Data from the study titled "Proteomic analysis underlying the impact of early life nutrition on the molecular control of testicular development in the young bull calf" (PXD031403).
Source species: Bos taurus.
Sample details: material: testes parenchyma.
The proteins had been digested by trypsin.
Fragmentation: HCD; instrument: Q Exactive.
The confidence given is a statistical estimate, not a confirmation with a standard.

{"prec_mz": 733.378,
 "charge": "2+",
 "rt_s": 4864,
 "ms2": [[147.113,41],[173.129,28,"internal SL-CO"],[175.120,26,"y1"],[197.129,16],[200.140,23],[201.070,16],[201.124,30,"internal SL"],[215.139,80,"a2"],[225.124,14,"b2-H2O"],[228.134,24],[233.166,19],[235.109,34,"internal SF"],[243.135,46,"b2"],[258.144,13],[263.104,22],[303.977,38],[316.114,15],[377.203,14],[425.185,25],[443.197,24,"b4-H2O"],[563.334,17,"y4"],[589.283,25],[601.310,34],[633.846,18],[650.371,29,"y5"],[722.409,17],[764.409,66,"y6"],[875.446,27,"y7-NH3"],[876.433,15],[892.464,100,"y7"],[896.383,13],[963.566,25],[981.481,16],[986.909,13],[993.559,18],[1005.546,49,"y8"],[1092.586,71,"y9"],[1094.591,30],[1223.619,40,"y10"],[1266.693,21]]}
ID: EIMSLQNSFQLR, secure, 99%
Modifications: none
Theoretical neutral mass: 1464.7395 Da
Matched intensity: 57%
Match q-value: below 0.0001
Measured neutral mass: 1464.741 Da
Order taken from the database: E1-I2, F9-L11